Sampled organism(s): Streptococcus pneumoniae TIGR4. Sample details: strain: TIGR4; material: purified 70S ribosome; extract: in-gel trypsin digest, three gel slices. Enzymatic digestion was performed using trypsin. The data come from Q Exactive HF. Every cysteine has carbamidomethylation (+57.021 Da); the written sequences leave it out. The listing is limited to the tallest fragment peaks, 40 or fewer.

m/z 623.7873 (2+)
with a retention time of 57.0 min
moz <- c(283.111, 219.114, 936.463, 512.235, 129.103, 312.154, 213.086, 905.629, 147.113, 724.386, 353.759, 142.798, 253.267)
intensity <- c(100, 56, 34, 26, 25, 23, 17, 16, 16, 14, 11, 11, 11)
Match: M[+15.9949]YPDVLSYDK
Conf.: high
Calculated monoisotopic mass: 1245.5587 Da | Share of listed intensity explained: 71% | Source protein: Anaerobic ribonucleoside-triphosphate reductase (nrdD, A0A0H2UN67) | Protein positions: 376-385
Interpreted peaks:
mz,ion
147.113,y1
512.235,y4
724.386,y6
936.463,y8
129.103,y1-H2O
283.111,a2
213.086,internal-PD
312.154,internal-PDV